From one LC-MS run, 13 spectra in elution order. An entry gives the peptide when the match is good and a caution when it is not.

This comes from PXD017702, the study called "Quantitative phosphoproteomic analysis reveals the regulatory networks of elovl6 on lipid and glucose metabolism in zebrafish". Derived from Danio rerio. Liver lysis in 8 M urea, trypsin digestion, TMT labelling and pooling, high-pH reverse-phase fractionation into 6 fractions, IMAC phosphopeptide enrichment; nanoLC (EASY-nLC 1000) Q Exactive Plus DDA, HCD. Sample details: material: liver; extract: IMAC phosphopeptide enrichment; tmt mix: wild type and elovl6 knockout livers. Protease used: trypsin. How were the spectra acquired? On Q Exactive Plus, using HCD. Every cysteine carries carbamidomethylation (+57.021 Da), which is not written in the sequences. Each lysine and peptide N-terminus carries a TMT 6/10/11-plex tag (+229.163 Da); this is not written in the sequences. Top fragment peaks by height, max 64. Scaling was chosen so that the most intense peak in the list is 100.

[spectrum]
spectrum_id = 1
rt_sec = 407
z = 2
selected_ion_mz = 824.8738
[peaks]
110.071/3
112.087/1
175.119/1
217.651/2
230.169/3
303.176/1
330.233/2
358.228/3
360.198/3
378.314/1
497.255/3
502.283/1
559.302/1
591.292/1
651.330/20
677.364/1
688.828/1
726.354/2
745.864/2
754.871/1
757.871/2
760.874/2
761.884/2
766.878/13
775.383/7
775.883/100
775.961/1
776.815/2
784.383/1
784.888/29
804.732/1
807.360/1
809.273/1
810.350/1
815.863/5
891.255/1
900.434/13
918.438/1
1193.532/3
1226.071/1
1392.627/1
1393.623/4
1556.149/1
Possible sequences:
  QGSGSGQS[+79.9663]PGHGQR (85%)
  QGSGS[+79.9663]GQSPGHGQR (15%)
Elemental formula: C59[13C]4H103N23[15N]O26P; Precursor mass error: +0.8 ppm; Share of listed intensity explained: 66%; Species: Homo sapiens; Order taken from the database: G2-S3, S5-S8, P9-G10
Fragment matches, assuming the first:
  775.883 parent-H3PO4 2+
  651.330 y6
  900.434 b8-H3PO4
  815.863 parent-H2O 2+
  110.071 immonium H
  230.169 intact tag
  360.198 y3
  1193.532 y13-H3PO4
  497.255 y4
  358.228 b1
  330.233 a1
  175.119 y1
  688.828 b13-H3PO4 2+
  559.302 b4
  502.283 b3
  112.087 immonium R-NH3
  303.176 y2

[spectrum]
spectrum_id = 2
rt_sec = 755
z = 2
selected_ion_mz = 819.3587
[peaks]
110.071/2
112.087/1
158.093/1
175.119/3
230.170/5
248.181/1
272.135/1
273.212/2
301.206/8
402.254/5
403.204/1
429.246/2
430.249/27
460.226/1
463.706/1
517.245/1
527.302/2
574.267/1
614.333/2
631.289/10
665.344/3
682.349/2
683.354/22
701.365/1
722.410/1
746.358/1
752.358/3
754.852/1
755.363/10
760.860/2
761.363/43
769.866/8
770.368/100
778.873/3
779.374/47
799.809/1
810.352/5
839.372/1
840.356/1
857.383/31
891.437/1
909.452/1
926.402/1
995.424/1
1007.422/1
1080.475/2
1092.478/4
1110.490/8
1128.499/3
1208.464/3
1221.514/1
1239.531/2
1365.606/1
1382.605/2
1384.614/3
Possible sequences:
  AEPSS[+79.9663]PEGGGGGGGGR (99%)
Elemental formula: C59[13C]4H102N20[15N]O28P; Precursor mass error: -1.0 ppm; Share of listed intensity explained: 62%; Species: Danio rerio; Order taken from the database: P6-E7
Fragment matches:
  770.368 parent-H3PO4 2+
  857.383 y11
  430.249 b2
  683.354 b5-H3PO4
  631.289 y9
  301.206 b1
  1110.490 y14-H3PO4
  402.254 a2
  230.170 intact tag
  810.352 parent-H2O 2+
  175.119 y1
  1208.464 y14
  1239.531 y15-H3PO4
  273.212 a1
  614.333 b4
  527.302 b3
  909.452 b7-H3PO4
  926.402 y12-H3PO4
  574.267 y8
  403.204 y5
  517.245 y7
  840.356 y11-NH3
  272.135 y3-NH3
  463.706 y12-H3PO4 2+
  112.087 immonium R-NH3
  839.372 y11-H2O
  1007.422 b7
  158.093 y1-NH3
  460.226 y6

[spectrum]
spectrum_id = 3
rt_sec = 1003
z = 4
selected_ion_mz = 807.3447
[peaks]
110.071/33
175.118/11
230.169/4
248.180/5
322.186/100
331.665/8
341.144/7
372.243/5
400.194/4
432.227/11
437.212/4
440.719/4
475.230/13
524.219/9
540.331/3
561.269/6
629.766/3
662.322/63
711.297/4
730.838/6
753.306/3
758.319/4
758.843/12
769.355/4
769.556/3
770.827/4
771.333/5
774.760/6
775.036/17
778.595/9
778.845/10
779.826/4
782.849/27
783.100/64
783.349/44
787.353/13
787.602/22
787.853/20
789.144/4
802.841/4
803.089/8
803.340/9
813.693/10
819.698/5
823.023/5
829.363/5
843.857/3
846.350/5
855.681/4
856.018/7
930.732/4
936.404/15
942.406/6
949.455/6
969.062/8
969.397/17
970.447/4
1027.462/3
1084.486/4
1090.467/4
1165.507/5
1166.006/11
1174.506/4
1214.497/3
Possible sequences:
  SDEYRS[+79.9663]PNYHQGGGGGGGGGGGGGHPQDFR (99%)
Elemental formula: C128[13C]4H190N44[15N]O49P; Precursor mass error: -3.2 ppm; Share of listed intensity explained: 73%; Species: Danio rerio; Order taken from the database: S1-D2, Y4-R5, P7-N8, P26-Q27
Fragment matches:
  322.186 y2
  783.100 parent-H3PO4 4+ isotope
  662.322 y5
  783.349 parent-H3PO4 4+ 2nd isotope
  110.071 immonium H
  782.849 parent-H3PO4 4+
  969.397 b28 3+ isotope
  475.230 b6-H3PO4 2+
  175.118 y1
  1166.006 b24-H3PO4 2+ isotope
  432.227 b2
  803.340 parent-NH3 4+ isotope
  524.219 b6 2+
  803.089 parent-NH3 4+
  331.665 y5 2+
  969.062 b28 3+
  341.144 int PQD
  856.018 b25 3+ isotope
  949.455 b6-H3PO4
  561.269 b3
  730.838 b10-H3PO4 2+
  1165.507 b24-H3PO4 2+
  771.333 y19 2+ isotope
  230.169 intact tag
  779.826 b10 2+
  711.297 b9 2+
  400.194 y6 2+
  1090.467 y24 2+
  437.212 y3
  770.827 y19 2+
  970.447 y9
  855.681 b25 3+
  440.719 b5 2+
  1084.486 y11
  802.841 parent-H2O 4+
  1214.497 b24 2+
  629.766 b8 2+
  843.857 b11 2+
  1027.462 y10

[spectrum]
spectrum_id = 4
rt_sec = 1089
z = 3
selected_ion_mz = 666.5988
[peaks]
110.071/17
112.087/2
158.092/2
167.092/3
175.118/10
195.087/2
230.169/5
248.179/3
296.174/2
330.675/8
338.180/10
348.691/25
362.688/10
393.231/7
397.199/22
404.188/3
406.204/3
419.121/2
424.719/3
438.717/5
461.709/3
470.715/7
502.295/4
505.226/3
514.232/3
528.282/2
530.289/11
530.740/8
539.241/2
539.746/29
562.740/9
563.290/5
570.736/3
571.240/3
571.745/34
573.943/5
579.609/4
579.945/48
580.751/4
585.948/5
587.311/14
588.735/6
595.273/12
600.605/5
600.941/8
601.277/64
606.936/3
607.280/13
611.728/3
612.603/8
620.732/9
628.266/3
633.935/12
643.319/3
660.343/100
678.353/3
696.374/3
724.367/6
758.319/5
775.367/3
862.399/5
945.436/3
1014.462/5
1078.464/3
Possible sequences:
  YHGHS[+79.9663]M[+15.9949]SDPGVS[+79.9663]YR (98%)
Elemental formula: C76[13C]4H119N22[15N]O31P2S; Precursor mass error: +0.1 ppm; Share of listed intensity explained: 51%; Order taken from the database: S5-D8, P9-S12
Fragment matches:
  660.343 y6-H3PO4
  571.745 b8-H3PO4 2+
  397.199 b5-H3PO4 2+
  110.071 immonium H
  587.311 b3
  633.935 parent-H3PO4 3+
  530.289 b2
  362.688 b4 2+
  338.180 y2
  175.118 y1
  620.732 b8 2+
  330.675 y6-H3PO4 2+
  470.715 b6-H3PO4 2+
  393.231 b1
  724.367 b4
  563.290 y5-H3PO4
  230.169 intact tag
  758.319 y6
  862.399 y8-H3PO4
  502.295 a2
  696.374 a4
  505.226 y9-H3PO4 2+
  167.092 int HG-CO
  775.367 y7-H3PO4
  611.728 b8-H2O 2+
  514.232 b7-H3PO4 2+
  112.087 immonium R-NH3
  195.087 int HG
  158.092 y1-NH3

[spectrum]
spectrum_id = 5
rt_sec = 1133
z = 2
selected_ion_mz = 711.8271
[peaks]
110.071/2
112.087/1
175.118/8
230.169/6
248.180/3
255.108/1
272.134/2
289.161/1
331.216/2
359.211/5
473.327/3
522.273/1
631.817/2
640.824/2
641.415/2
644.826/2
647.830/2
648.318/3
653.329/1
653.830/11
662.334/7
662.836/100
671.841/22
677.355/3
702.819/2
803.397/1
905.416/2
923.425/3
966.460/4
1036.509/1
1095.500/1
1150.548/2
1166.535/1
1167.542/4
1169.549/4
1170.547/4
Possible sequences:
  EYGS[+79.9663]TSSINR (95%)
Elemental formula: C53[13C]4H93N15[15N]O24P; Precursor mass error: +0.4 ppm; Share of listed intensity explained: 66%; Species: Danio rerio; Order taken from the database: G3-S4, T5-I8
Fragment matches:
  662.836 parent-H3PO4 2+
  175.118 y1
  230.169 intact tag
  359.211 b1
  966.460 y9-H3PO4
  677.355 y6
  648.318 b4-H3PO4
  923.425 b7-H3PO4
  272.134 y2-NH3
  331.216 a1
  702.819 parent-H2O 2+
  1150.548 b9-H3PO4
  522.273 b2
  289.161 y2
  803.397 y8-H3PO4
  1036.509 b8-H3PO4
  112.087 immonium R-NH3

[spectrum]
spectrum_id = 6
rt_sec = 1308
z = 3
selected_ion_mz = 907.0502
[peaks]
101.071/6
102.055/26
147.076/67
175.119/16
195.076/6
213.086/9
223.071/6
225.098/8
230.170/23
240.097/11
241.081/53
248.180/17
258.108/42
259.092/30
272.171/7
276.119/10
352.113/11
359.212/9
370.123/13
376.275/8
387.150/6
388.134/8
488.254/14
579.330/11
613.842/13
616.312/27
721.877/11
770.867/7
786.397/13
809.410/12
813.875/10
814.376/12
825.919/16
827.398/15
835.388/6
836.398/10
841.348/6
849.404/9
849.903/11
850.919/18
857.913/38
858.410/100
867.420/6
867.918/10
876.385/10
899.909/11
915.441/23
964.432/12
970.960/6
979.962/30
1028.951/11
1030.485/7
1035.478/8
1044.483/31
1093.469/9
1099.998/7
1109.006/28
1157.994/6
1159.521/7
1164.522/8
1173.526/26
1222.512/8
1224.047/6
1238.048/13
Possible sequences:
  EEQPSKS[+79.9663]SEEEEEEEEEQ (85%)
  EEQPSKSS[+79.9663]EEEEEEEEEQ (5%)
  EEQPS[+79.9663]KSSEEEEEEEEEQ (5%)
Elemental formula: C101[13C]8H170N23[15N]2O53P; Precursor mass error: -1.3 ppm; Share of listed intensity explained: 54%; Species: Danio rerio; Order taken from the database: P4-K6, S7-E9
Fragment matches, assuming the first:
  147.076 y1
  258.108 y2-H2O
  1044.483 b14-H3PO4 2+
  979.962 b13-H3PO4 2+
  259.092 y2-NH3
  1109.006 b15-H3PO4 2+
  616.312 b3
  1173.526 b16-H3PO4 2+
  102.055 immonium E
  915.441 b12-H3PO4 2+
  230.170 intact tag
  850.919 b11-H3PO4 2+
  488.254 b2
  1238.048 b17-H3PO4 2+
  786.397 b10-H3PO4 2+
  613.842 b7-H3PO4 2+
  964.432 b12 2+
  579.330 b6 2+
  899.909 b11 2+
  721.877 b9-H3PO4 2+
  1028.951 b13 2+
  276.119 y2
  359.212 b1
  1093.469 b14 2+
  1222.512 b16 2+
  388.134 y3-NH3
  770.867 b9 2+
  101.071 immonium Q
  835.388 b10 2+
  1157.994 b15 2+
  387.150 y3-H2O

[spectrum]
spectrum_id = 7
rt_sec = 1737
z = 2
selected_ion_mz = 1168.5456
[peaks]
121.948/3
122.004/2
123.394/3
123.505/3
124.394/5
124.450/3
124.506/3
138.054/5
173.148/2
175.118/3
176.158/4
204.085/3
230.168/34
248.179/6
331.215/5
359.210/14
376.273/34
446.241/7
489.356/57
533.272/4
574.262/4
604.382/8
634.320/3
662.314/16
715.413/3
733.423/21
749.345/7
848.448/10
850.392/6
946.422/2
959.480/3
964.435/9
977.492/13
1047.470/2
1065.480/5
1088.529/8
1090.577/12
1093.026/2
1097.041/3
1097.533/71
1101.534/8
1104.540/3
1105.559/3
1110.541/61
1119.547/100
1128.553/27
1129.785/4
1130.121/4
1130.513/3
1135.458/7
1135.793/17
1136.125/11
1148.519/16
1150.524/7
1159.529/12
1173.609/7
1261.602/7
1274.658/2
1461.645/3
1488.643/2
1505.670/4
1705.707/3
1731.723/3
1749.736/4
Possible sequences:
  ESSESTNTT[+79.9663]IEDEDIK (99%)
Elemental formula: C87[13C]8H157N20[15N]2O43P; Precursor mass error: +1.9 ppm; Share of listed intensity explained: 59%; Species: Danio rerio; Order taken from the database: none
Fragment matches:
  1119.547 parent-H3PO4 2+
  489.356 y2
  230.168 intact tag
  376.273 y1
  733.423 y4
  662.314 b4
  1148.519 b9-H3PO4
  359.210 b1
  977.492 y6
  1090.577 y7
  1159.529 parent-H2O 2+
  848.448 y5
  964.435 b7
  604.382 y3
  1261.602 b10-H3PO4
  446.241 b2
  1173.609 y8-H3PO4
  749.345 b5
  850.392 b6
  1065.480 b8
  331.215 a1
  533.272 b3
  1749.736 b14-H3PO4
  1505.670 b12-H3PO4
  715.413 y4-H2O
  959.480 y6-H2O
  634.320 a4
  1047.470 b8-H2O
  1274.658 y9-H3PO4
  946.422 b7-H2O

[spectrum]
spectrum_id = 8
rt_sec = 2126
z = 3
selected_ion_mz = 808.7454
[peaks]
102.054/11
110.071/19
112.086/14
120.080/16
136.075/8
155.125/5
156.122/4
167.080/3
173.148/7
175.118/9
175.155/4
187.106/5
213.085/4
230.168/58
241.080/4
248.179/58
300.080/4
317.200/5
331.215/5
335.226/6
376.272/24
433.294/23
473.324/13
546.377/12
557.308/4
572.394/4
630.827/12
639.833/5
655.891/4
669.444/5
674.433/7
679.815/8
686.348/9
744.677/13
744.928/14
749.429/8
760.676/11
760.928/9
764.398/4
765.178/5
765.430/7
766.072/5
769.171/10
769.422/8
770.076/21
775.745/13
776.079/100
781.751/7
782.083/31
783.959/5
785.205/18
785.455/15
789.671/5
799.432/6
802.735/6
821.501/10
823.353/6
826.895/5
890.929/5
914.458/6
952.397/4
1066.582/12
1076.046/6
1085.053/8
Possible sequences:
  SS[+79.9663]SSNKNDNMFQIGK (35%)
  SSS[+79.9663]SNKNDNMFQIGK (35%)
  SSSS[+79.9663]NKNDNMFQIGK (25%)
Species: Danio rerio
Fragment matches, assuming the first:
  776.079 parent-H3PO4 3+
  230.168 intact tag
  376.272 y1
  433.294 y2
  120.080 immonium F
  630.827 b8-H3PO4 2+
  546.377 y3
  1066.582 y7
  821.501 y5
  679.815 b8 2+
  674.433 y4
  802.735 parent-H2O 3+
  826.895 b11-H3PO4 2+
  890.929 b12-H3PO4 2+
  317.200 b1

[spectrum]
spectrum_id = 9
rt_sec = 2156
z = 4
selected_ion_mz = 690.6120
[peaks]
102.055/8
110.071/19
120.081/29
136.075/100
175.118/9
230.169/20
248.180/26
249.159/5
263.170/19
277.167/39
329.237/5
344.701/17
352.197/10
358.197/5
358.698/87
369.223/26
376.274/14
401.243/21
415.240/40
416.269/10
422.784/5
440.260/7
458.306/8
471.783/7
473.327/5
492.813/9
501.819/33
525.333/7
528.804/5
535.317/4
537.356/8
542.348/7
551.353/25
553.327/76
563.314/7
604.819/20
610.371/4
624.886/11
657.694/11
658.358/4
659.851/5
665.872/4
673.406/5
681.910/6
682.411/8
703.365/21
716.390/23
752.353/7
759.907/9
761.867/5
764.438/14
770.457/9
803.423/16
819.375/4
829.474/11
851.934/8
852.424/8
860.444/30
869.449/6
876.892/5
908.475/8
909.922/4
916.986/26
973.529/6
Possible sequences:
  VSHYIINSISSNRQS[+79.9663]GPGLAPPR (60%)
  VSHYIINSISS[+79.9663]NRQSGPGLAPPR (35%)
Species: Danio rerio
Fragment matches, assuming the first:
  136.075 immonium Y
  358.698 b4 2+
  553.327 b3
  415.240 b5 2+
  277.167 b3 2+
  860.444 y17-H3PO4 2+
  369.223 y3
  916.986 y18-H3PO4 2+
  716.390 b4
  703.365 y14-H3PO4 2+
  230.169 intact tag
  110.071 immonium H
  803.423 y16-H3PO4 2+
  764.438 y8
  829.474 b5
  416.269 b2
  352.197 y3-NH3
  759.907 y15-H3PO4 2+
  175.118 y1
  440.260 y4
  563.314 b8-H2O 2+
  471.783 b6 2+
  525.333 a3
  752.353 y14 2+
  973.529 y19-H3PO4 2+
  659.851 y13-H3PO4 2+
  528.804 b7 2+
  329.237 b1
  610.371 y6
  535.317 b3-H2O

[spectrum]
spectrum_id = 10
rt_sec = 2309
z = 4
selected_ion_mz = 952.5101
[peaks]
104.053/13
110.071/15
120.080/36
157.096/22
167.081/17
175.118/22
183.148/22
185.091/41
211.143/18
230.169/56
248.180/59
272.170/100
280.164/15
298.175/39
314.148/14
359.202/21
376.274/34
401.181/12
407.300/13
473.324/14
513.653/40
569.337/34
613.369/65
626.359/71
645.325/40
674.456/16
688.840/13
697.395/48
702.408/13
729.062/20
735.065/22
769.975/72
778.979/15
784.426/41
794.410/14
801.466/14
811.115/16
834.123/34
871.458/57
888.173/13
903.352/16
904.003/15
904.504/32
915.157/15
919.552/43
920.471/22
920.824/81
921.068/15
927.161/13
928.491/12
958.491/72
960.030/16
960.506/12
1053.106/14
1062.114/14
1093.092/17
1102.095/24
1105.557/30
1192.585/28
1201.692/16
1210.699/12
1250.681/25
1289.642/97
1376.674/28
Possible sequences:
  SKPET[+79.9663]PKTPTTPTSPLSPSFSSSAGPLSPR (50%)
  SKPETPKT[+79.9663]PTTPTSPLSPSFSSSAGPLSPR (20%)
  SKPETPKTPTT[+79.9663]PTSPLSPSFSSSAGPLSPR (15%)
  SKPETPKTPTTPTS[+79.9663]PLSPSFSSSAGPLSPR (5%)
Species: Danio rerio
Fragment matches, assuming the first:
  272.170 y2
  1289.642 y13
  769.975 b8-H3PO4 2+
  958.491 y10
  626.359 y6
  871.458 y9
  230.169 intact tag
  697.395 y7
  919.552 b11-H3PO4 2+
  784.426 y8
  185.091 int SP
  645.325 y13 2+
  298.175 int SPL
  120.080 immonium F
  569.337 y5
  1105.557 y11
  1192.585 y12
  1376.674 y14
  1250.681 b17-H2O 2+
  1102.095 b14-H2O 2+
  157.096 int SP-CO
  175.118 y1
  183.148 int PL-CO
  359.202 y3
  211.143 int PL
  167.081 int SP-H2O
  674.456 b2
  960.030 b11-NH3 2+
  811.115 b16 3+
  280.164 int SPL-H2O
  1062.114 b14-H3PO4 2+
  688.840 y14 2+
  1210.699 b17-H3PO4 2+

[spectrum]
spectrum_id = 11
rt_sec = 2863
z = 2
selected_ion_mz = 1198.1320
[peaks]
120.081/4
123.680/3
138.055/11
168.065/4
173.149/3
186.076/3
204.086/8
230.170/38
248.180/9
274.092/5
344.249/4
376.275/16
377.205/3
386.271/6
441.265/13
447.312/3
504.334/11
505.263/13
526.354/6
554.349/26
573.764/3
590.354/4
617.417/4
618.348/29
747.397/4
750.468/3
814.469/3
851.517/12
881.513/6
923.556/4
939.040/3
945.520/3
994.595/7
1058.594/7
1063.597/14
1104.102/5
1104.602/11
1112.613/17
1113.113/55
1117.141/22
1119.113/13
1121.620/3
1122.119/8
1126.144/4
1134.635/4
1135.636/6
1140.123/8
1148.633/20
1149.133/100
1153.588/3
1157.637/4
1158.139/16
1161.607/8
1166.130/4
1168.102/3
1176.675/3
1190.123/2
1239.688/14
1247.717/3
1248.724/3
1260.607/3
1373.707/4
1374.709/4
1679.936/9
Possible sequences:
  M[+15.9949]GAIPVMIPAQNKDGS[+79.9663]IV (90%)
Elemental formula: C96[13C]8H178N23[15N]2O32PS2; Precursor mass error: +1.5 ppm; Share of listed intensity explained: 43%; Species: Danio rerio; Order taken from the database: G2-A3, P5-V6, M7-I8, P9-V18
Fragment matches:
  1149.133 parent-H3PO4 2+
  230.170 intact tag
  618.348 b4
  554.349 b4-CH4SO
  1239.688 y10-H3PO4
  441.265 b3-CH4SO
  505.263 b3
  1679.936 y14-H3PO4
  1058.594 b8
  994.595 b8-CH4SO
  881.513 b7-CH4SO
  590.354 a4
  1166.130 parent-CH4SO 2+
  750.468 b6-CH4SO
  377.205 b1
  814.469 b6

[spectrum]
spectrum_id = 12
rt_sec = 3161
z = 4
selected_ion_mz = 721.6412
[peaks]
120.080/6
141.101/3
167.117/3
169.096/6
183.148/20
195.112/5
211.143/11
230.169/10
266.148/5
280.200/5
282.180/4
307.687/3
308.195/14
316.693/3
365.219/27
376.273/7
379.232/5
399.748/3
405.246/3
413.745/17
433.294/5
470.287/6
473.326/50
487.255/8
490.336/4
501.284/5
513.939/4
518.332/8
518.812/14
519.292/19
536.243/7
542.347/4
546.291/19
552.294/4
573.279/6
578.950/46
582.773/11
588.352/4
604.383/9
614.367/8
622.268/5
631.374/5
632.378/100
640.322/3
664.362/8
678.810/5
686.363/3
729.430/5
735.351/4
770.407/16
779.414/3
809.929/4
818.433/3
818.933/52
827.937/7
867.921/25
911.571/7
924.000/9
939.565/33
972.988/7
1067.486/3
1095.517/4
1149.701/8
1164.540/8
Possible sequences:
  TSTLPPLPLPPALLGDCRDS[+79.9663]PK (99%)
Elemental formula: C120[13C]8H214N29[15N]2O39PS; Precursor mass error: -0.9 ppm; Share of listed intensity explained: 75%; Species: Danio rerio; Order taken from the database: T1-T3, P6-L7, P8-L9, P10-A12, G15-D16, C17-D19
Fragment matches:
  632.378 b4
  818.933 y13-H3PO4 2+
  473.326 y2
  578.950 y13 3+
  939.565 b7
  867.921 y13 2+
  183.148 int LP-CO
  519.292 b3
  770.407 y12-H3PO4 2+
  308.195 int LPP
  211.143 int LP
  230.169 intact tag
  924.000 y15-H3PO4 2+
  604.383 a4
  487.255 y6-H3PO4 2+
  518.332 int PPLPL
  614.367 b4-H2O
  1149.701 b9
  536.243 y6 2+
  376.273 y1
  911.571 a7
  972.988 y15 2+
  169.096 int PA
  573.279 y8-H3PO4 2+
  501.284 b3-H2O
  729.430 b5
  622.268 y8 2+
  195.112 int PP
  379.232 int LPPA
  678.810 y9 2+
  266.148 int PPA
  542.347 y3-H3PO4
  735.351 y10 2+
  282.180 int PAL
  167.117 int PP-CO
  686.363 y10-H3PO4 2+
  405.246 int PPLP
  141.101 int PA-CO
  640.322 y3

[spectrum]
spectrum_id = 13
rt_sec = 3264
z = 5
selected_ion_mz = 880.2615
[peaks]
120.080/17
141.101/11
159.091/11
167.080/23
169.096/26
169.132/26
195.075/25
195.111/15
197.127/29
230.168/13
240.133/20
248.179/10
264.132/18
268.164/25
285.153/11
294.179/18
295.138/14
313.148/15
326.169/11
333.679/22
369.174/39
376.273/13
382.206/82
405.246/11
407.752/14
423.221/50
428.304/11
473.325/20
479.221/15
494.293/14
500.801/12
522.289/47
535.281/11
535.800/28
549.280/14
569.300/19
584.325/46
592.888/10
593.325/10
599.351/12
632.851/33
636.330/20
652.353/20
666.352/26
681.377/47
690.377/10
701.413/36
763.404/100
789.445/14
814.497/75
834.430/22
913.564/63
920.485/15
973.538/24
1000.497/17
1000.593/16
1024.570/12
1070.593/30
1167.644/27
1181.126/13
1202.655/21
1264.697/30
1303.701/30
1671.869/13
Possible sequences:
  VVSWLVSSDTPAAEPVAPPVEVPSQPS[+79.9663]PPPPPLPPPPAER (70%)
  VVSWLVSSDTPAAEPVAPPVEVPS[+79.9663]QPSPPPPPLPPPPAER (20%)
Species: Danio rerio
Fragment matches, assuming the first:
  763.404 y7
  382.206 y7 2+
  814.497 b5
  913.564 b6
  423.221 int PPVE
  681.377 y13 2+
  522.289 int PPVEV
  584.325 y11 2+
  369.174 int PAAE
  701.413 b4
  632.851 y12 2+
  1303.701 b10
  1070.593 y10
  1264.697 y12
  197.127 int PV
  535.800 y10 2+
  1167.644 y11
  169.132 int PV-CO
  666.352 y6
  169.096 int PA
  268.164 int PVA
  973.538 y9
  333.679 y6 2+
  1202.655 b9
  240.133 int PAA
  569.300 y5
  294.179 int PPV
  1000.593 b7
  195.111 int PP
  313.148 int PSQ
  920.485 y18-H3PO4 2+
  295.138 int PSQ-H2O
  230.168 intact tag
  1671.869 b14
  1181.126 y23-H3PO4 2+
  599.351 int PPPPPL
  405.246 int PPPL
  141.101 int PA-CO
  159.091 immonium W
  428.304 b2
  285.153 y5 2+
  326.169 int EPV